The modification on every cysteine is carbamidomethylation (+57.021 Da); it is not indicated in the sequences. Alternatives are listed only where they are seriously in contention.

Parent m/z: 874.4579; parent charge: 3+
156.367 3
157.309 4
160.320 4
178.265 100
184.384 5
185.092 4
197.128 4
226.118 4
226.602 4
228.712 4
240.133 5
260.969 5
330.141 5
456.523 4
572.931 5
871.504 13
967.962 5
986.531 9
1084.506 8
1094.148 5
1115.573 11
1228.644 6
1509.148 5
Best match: EKPWVDQNSPVLLEDPVLCALAK
Assignment confidence: 60%
Lower-ranked matches: none of these (40%)
Fragment matches: 240.133 b2-H2O, 330.141 internal QNS, 871.504 y8, 986.531 y9, 1084.506 b9, 1115.573 y10

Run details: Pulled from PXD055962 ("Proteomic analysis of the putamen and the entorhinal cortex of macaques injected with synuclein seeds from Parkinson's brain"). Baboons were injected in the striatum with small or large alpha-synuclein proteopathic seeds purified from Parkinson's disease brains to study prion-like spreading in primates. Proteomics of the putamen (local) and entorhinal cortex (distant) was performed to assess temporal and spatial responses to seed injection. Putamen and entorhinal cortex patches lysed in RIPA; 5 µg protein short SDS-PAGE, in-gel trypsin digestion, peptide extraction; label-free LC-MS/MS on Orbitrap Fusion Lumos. The sample: organism: Papio (baboon). The digest was prepared with trypsin. These are HCD spectra acquired on Orbitrap Fusion Lumos.